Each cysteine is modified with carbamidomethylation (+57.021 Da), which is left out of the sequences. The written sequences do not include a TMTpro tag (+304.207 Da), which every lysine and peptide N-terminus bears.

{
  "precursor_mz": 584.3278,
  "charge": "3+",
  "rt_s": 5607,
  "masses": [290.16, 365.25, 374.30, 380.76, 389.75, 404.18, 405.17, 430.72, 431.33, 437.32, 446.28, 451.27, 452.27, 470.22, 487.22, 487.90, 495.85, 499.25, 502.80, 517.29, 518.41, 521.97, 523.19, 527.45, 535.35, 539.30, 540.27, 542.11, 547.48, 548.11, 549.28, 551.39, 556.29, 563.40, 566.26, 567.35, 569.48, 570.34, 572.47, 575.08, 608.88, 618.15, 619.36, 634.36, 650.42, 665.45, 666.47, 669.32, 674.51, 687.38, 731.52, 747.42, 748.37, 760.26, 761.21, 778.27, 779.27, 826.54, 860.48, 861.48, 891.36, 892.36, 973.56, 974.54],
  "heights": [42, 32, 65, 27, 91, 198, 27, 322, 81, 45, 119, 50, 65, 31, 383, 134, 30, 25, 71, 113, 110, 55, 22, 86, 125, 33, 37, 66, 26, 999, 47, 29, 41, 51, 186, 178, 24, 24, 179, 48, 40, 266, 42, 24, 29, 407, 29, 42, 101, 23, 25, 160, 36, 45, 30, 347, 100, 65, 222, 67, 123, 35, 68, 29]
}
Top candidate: LESLLLCTLNDR
P(correct): 99%
PTMs: only the fixed ones
Precursor mass error: -0.2 ppm
Cleavages seen: 7 of 11
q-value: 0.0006
Protein: Ras GTPase-activating protein 1 (RASA1, P20936)
Residues: 765-776
Order taken from the database: L1-S3, C7-T8, D11-R12
Fragment annotation:
y2: 290.16
y3: 404.18
y4: 517.29
y6: 778.27
y6^2: 389.75
y7: 891.36
y7^2: 446.28
y8^2: 502.80
b3: 634.36
b4: 747.42
b5: 860.48
b5^2: 430.72
b6: 973.56
b6^2: 487.22
b9^2: 674.51
y4-H2O: 499.25
b9-H2O^2: 665.45
y5 or b8^2: 618.15
y3 M+1: 405.17
b4 M+1: 748.37
y6 M+1: 779.27
b5 M+1: 861.48
y7 M+1: 892.36
b6 M+1: 974.54

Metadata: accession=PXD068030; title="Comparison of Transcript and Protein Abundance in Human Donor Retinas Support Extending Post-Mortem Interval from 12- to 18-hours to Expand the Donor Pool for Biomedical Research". Sample source (organism): Homo sapiens. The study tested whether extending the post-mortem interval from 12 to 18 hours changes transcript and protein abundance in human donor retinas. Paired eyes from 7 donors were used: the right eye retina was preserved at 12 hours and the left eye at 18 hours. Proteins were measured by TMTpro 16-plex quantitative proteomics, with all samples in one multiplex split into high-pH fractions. Sample details: material: retina (macular punch inferior to fovea); mixed in multiplex: post-mortem interval 12 h and 18 h, 7 donors; fraction: high pH fraction 31% acetonitrile. The digesting enzyme was trypsin. Instrument: Orbitrap Eclipse; fragmentation: CID. MS2 resolution: low (0.5 m/z tolerance).